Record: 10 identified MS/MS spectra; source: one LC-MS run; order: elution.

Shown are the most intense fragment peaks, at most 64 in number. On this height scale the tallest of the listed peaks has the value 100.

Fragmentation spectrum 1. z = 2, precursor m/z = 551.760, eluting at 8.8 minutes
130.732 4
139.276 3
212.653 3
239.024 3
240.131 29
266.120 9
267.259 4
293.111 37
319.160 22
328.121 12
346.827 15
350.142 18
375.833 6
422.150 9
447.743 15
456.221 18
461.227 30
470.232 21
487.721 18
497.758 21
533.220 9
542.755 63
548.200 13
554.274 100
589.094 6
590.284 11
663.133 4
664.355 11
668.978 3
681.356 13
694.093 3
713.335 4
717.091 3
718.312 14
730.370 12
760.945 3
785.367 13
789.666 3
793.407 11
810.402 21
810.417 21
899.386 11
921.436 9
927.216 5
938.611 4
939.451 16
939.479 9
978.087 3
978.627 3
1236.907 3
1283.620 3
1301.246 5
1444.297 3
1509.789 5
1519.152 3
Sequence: YEEKPHDGK
ID confidence: confident, 99%
Peaks accounted for:
* 293.111 = b2
* 319.160 = y3
* 350.142 = internal-PHD
* 422.150 = b3
* 456.221 = y4
* 461.227 = y8-H2O²⁺
* 470.232 = y8²⁺
* 533.220 = b4-NH3
* 542.755 = prec-H2O²⁺
* 681.356 = y6
* 810.417 = y7
* 899.386 = b7
* 921.436 = y8-H2O
* 939.451 = y8

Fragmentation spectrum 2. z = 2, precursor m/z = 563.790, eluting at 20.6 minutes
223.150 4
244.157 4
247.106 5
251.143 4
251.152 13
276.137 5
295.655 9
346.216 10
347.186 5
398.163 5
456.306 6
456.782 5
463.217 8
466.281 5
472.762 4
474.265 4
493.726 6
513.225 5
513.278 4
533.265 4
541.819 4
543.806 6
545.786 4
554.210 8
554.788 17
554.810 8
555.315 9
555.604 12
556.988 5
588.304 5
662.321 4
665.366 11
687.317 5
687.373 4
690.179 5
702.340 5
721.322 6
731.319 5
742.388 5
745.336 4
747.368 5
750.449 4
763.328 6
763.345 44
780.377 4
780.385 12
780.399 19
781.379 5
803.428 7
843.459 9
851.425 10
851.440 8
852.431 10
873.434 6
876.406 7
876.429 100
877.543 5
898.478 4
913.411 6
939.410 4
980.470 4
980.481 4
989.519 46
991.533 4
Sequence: HLITAEDAEK
ID confidence: confident, 99%
Peaks accounted for:
* 251.152 = b2
* 347.186 = y3
* 554.788 = prec-H2O²⁺
* 665.366 = b6
* 745.336 = y7-H2O
* 763.345 = y7
* 780.385 = b7
* 851.425 = b8
* 852.431 = b8 isotope
* 876.429 = y8
* 980.470 = b9
* 989.519 = y9

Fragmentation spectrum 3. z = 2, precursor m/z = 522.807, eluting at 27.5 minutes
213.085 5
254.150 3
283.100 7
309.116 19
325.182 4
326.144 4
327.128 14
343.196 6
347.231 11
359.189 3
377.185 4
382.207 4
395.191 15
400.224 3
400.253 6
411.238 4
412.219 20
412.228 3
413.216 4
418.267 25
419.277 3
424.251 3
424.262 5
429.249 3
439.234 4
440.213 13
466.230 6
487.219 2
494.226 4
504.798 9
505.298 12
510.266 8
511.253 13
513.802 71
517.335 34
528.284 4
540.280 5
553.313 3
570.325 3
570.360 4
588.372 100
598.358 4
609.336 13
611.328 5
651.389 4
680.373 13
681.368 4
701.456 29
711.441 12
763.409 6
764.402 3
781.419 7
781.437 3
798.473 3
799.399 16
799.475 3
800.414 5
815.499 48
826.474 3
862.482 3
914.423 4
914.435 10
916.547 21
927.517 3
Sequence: QTNIAVATVK
ID confidence: confident, 99%
Peaks accounted for:
* 213.085 = b2-NH3
* 326.144 = b3-H2O
* 327.128 = b3-NH3
* 343.196 = internal-AVAT
* 347.231 = y3
* 400.253 = y4-H2O
* 418.267 = y4
* 439.234 = b4-H2O
* 440.213 = b4-NH3
* 510.266 = b5-H2O
* 511.253 = b5-NH3
* 513.802 = prec-H2O²⁺
* 517.335 = y5
* 528.284 = b5
* 570.360 = y6-H2O
* 588.372 = y6
* 609.336 = b6-H2O
* 680.373 = b7-H2O
* 701.456 = y7
* 781.419 = b8-H2O
* 798.473 = y8-NH3
* 815.499 = y8
* 916.547 = y9

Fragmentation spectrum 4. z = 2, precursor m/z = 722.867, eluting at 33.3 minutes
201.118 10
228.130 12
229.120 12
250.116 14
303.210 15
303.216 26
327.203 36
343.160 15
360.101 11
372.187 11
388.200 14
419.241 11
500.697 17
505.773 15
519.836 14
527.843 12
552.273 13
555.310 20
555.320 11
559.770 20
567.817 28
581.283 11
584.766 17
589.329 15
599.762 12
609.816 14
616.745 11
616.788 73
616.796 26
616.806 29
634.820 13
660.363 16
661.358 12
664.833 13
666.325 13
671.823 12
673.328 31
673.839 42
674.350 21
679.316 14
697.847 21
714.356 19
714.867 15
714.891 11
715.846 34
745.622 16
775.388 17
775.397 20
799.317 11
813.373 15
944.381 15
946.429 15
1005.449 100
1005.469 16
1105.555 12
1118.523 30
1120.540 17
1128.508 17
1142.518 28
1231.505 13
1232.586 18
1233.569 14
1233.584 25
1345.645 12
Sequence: VLNLDDDEIDKR
ID confidence: confident, 99%
Peaks accounted for:
* 303.216 = y2
* 327.203 = b3
* 343.160 = internal-NLD
* 360.101 = internal-DDE
* 388.200 = y6²⁺
* 555.310 = b5
* 559.770 = y9²⁺
* 616.788 = y10²⁺
* 660.363 = y5
* 664.833 = y11-NH3²⁺
* 673.328 = y11²⁺
* 714.356 = prec-NH3²⁺
* 775.397 = y6
* 1005.449 = y8
* 1118.523 = y9
* 1142.518 = b10
* 1232.586 = y10
* 1233.584 = y10 isotope
* 1345.645 = y11

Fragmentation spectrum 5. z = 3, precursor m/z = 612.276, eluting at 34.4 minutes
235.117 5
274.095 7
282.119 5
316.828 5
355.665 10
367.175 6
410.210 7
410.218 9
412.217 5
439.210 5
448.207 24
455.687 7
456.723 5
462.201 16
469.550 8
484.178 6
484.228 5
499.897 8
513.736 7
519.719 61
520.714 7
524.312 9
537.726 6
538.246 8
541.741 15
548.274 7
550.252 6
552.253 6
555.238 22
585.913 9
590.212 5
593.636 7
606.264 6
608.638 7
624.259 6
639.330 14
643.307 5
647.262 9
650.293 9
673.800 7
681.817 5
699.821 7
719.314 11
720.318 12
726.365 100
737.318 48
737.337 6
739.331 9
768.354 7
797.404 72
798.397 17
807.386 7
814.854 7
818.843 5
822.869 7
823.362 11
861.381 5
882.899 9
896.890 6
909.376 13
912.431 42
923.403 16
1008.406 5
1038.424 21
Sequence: ATQHPDSWDASDLYTK
ID confidence: probable, 90%
Peaks accounted for:
* 235.117 = internal-HP
* 367.175 = internal-TQH
* 448.207 = y8-NH3²⁺
* 456.723 = y8²⁺
* 462.201 = b8²⁺
* 519.719 = b9²⁺
* 524.312 = y4
* 555.238 = b10²⁺
* 606.264 = prec-H2O³⁺
* 639.330 = y5
* 647.262 = b12-H2O²⁺
* 650.293 = b6
* 719.314 = b7-H2O
* 726.365 = y6
* 737.318 = b7
* 797.404 = y7
* 822.869 = y14-H2O²⁺
* 823.362 = y14-NH3²⁺
* 912.431 = y8
* 923.403 = b8
* 1038.424 = b9

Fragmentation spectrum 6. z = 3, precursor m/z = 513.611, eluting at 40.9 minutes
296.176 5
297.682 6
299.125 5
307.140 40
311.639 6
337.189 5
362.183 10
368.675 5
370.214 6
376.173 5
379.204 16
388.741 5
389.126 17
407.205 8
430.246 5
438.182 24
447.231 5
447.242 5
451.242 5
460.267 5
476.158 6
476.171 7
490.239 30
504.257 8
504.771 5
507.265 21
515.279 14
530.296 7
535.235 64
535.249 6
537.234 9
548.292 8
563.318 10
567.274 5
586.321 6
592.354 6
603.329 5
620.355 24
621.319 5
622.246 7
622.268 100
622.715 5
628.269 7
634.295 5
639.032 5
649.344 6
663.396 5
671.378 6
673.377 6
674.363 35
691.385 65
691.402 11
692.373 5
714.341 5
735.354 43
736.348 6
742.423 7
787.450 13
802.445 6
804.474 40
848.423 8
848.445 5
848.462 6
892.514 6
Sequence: QIHQIALISPMC[+57.0215]K
ID confidence: confident, 99%
Peaks accounted for:
* 307.140 = y2
* 311.639 = y5²⁺
* 337.189 = b6-H2O²⁺
* 362.183 = b3-NH3
* 379.204 = b3
* 438.182 = y3
* 451.242 = y8-H2O²⁺
* 490.239 = b4-NH3
* 507.265 = b4
* 535.235 = y4
* 592.354 = a5
* 603.329 = b5-NH3
* 620.355 = b5
* 622.268 = y5
* 649.344 = y11²⁺
* 663.396 = a6
* 673.377 = b6-H2O
* 674.363 = b6-NH3
* 691.385 = b6
* 735.354 = y6
* 787.450 = b7-NH3
* 804.474 = b7
* 848.445 = y7

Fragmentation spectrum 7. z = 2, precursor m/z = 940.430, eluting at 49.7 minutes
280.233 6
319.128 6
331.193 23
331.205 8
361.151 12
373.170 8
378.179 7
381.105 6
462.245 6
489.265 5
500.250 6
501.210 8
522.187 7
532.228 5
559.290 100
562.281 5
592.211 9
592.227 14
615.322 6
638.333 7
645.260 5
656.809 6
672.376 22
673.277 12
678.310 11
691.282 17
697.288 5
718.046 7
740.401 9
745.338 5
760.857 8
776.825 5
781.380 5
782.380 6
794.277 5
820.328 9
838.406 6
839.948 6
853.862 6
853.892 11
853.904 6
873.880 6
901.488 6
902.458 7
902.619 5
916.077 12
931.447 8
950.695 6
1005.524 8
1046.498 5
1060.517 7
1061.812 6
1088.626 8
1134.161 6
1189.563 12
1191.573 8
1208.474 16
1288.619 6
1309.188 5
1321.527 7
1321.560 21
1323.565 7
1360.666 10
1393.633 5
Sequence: SSWC[+57.0215]AVEC[+57.0215]EVIPMPSK
ID confidence: confident, 99%
Peaks accounted for:
* 331.193 = y3
* 361.151 = b3
* 462.245 = y4
* 559.290 = y5
* 592.211 = b5
* 672.376 = y6
* 673.277 = b6-H2O
* 691.282 = b6
* 820.328 = b7
* 1060.517 = y9
* 1189.563 = y10
* 1208.474 = b10
* 1288.619 = y11
* 1321.560 = b11

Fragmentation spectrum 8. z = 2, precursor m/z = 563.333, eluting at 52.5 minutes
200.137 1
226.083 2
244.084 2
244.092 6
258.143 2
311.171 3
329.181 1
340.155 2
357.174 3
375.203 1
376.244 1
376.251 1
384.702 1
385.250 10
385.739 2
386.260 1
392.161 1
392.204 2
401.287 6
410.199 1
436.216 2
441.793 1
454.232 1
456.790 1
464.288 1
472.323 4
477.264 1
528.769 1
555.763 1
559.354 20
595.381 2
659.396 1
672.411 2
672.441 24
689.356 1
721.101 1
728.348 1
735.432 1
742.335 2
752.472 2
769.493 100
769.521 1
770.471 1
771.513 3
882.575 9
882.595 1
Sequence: ENLPLSALIR
ID confidence: confident, 99%
Peaks accounted for:
* 226.083 = b2-H2O
* 244.092 = b2
* 329.181 = a3
* 340.155 = b3-NH3
* 357.174 = b3
* 376.244 = y7-H2O²⁺
* 385.250 = y7²⁺
* 401.287 = y3
* 436.216 = b4-H2O
* 441.793 = y8²⁺
* 454.232 = b4
* 472.323 = y4
* 559.354 = y5
* 595.381 = internal-PLSALI
* 672.441 = y6
* 752.472 = y7-NH3
* 769.493 = y7
* 882.575 = y8

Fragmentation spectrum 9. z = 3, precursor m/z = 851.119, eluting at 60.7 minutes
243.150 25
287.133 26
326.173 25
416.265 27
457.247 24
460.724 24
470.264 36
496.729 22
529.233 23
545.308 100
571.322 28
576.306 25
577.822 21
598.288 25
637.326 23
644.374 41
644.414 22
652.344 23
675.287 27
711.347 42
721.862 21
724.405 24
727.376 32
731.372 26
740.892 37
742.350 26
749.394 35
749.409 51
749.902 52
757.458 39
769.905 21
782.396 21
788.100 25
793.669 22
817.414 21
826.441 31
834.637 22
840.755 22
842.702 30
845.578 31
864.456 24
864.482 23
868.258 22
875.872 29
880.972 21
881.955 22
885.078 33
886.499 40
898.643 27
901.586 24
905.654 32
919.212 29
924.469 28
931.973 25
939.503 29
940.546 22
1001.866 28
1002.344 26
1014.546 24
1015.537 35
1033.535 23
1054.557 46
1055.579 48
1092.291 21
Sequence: QLSGNNIVIDPVTNAEEIVELQR
ID confidence: probable, 90%
Peaks accounted for:
* 287.133 = internal-TNA
* 326.173 = internal-IDP
* 416.265 = y3
* 470.264 = internal-VELQ
* 545.308 = y4
* 644.374 = y5
* 727.376 = b7
* 740.892 = y13-NH3²⁺
* 749.394 = y13²⁺
* 749.902 = y13²⁺ isotope
* 757.458 = y6
* 826.441 = b8
* 886.499 = y7
* 1015.537 = y8
* 1054.557 = b10

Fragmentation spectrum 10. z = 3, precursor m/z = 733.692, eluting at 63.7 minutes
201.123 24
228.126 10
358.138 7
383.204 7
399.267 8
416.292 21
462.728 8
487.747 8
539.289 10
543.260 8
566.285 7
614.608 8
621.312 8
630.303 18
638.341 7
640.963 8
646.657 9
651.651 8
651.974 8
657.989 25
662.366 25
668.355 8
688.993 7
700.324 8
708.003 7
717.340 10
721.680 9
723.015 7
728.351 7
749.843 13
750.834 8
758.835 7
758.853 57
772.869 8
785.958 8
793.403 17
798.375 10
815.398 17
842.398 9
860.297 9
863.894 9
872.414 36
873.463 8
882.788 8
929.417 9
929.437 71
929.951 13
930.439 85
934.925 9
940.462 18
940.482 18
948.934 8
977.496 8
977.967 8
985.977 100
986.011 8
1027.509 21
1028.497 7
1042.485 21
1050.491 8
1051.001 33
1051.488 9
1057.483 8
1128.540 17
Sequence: VELNNLQEMTSFMMDLRK
ID confidence: confident, 99%
Peaks accounted for:
* 201.123 = a2
* 399.267 = y3-NH3
* 416.292 = y3
* 630.303 = y10²⁺
* 662.366 = y5
* 749.843 = y12-H2O²⁺
* 758.853 = y12²⁺
* 793.403 = y6
* 815.398 = y13²⁺
* 863.894 = y14-NH3²⁺
* 872.414 = y14²⁺
* 929.437 = y15²⁺
* 940.482 = b8
* 985.977 = y16²⁺
* 1027.509 = y8
* 1050.491 = y17²⁺
* 1128.540 = y9

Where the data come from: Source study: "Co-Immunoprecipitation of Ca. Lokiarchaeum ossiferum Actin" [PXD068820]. Biological source: Candidatus Lokiarchaeum ossiferum. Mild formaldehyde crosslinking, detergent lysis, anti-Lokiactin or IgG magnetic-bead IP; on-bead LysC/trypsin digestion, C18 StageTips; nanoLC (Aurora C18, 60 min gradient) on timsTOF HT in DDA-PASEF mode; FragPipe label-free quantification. Sample conditions: material: formaldehyde-crosslinked cell lysate; treatment: IgG beads (control); extract: immunoprecipitation, on-bead digest. The protein sample was treated with trypsin for digestion. MS instrument: timsTOF HT.